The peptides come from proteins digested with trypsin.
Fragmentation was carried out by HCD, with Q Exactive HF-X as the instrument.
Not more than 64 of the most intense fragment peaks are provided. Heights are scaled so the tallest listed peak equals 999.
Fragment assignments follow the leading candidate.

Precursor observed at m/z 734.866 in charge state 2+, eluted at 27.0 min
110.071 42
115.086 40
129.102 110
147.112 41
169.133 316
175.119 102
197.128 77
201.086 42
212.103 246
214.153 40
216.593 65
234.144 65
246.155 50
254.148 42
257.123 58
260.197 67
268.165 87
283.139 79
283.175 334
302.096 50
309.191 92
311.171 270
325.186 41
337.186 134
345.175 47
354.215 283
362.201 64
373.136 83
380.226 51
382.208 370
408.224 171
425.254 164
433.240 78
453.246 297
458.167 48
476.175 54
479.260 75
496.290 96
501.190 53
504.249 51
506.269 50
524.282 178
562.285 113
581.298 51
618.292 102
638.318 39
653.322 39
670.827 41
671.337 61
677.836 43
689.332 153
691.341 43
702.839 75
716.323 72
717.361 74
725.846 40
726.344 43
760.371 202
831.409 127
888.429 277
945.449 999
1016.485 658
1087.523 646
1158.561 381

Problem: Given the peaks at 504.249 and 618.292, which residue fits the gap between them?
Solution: gap=114.043; residue=asparagine (N); residue mass=114.043

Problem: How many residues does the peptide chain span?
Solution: Residue count: 19.

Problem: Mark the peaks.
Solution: 175.119 [y1 +R] | 246.155 [y2 +A] | 504.249 [y6] | 618.292 [y7 +N] | 689.332 [y8 +A] | 760.371 [y9 +A] | 831.409 [y10 +A] | 888.429 [y11 +G] | 945.449 [y12 +G] | 1016.485 [y13 +A] | 1087.523 [y14 +A] | 1158.561 [y15 +A] | 677.836 [y17²⁺ +PV] | 212.103 [b3 +GGP] | 311.171 [b4 +V] | 382.208 [b5 +A] | 453.246 [b6 +A] | 524.282 [b7 +A] | 581.298 [b8 +G] | 638.318 [b9 +G] | 506.269 [b7-H2O] | 283.175 [a4] | 354.215 [a5] | 496.290 [a7] | 726.344 [precursor-NH3²⁺] | 169.133 [int. PV-CO] | 197.128 [int. PV] | 254.148 [int. GPV] | 257.123 [int. AAN] | 268.165 [int. PVA] | 325.186 [int. GPVA]

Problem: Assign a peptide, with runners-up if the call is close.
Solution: GGPVAAAGGAAANGGSGAR - 0.99

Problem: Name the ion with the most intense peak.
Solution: The m/z 945.449 peak is y12, meaning the last 12 residues (GGAAANGGSGAR), charge 1+.

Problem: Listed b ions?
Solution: b3, b4, b5, b6, b7, b8 and b9.

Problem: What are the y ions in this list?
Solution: y1, y2, y6, y7, y8, y9, y10, y11, y12, y13, y14, y15 and y17.

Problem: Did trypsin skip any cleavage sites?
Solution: Zero.